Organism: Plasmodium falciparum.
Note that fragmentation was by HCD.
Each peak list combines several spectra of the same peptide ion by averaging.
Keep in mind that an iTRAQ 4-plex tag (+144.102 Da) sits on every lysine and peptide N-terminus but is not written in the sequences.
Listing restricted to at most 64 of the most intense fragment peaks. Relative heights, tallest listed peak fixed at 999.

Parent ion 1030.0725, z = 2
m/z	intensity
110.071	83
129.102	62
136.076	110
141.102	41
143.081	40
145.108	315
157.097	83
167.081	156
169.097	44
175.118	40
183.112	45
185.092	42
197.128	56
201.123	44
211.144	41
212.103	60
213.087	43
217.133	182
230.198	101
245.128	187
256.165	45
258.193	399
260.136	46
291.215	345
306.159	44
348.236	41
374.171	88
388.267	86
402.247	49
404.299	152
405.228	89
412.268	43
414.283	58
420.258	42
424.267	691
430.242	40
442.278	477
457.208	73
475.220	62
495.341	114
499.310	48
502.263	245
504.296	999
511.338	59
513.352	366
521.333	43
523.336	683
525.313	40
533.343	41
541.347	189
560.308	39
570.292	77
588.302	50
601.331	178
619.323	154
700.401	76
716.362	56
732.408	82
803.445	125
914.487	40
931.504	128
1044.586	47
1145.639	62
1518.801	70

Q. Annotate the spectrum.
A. 175.118 is y1; 306.159 is y2; 405.228 is y3; 504.296 is y4; 619.323 is y5; 732.408 is y6; 803.445 is y7; 931.504 is y8; 1044.586 is y9; 1145.639 is y10; 1518.801 is y13; 258.193 is b1; 442.278 is b3; 541.347 is b4; 424.267 is b3-H2O; 523.336 is b4-H2O; 230.198 is a1; 414.283 is a3; 513.352 is a4; 157.097 is int. PS-CO; 167.081 is int. PS-H2O; 185.092 is int. PS; 197.128 is int. VP; 217.133 is int. PF-CO; 245.128 is int. PF; 374.171 is int. PFE; 475.220 is int. PFET; 588.302 is int. PFETI; 716.362 is int. PFETIQ; 145.108 is intact tag

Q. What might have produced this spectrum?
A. LPSVPFETIQALDVVMR (confidence 99%)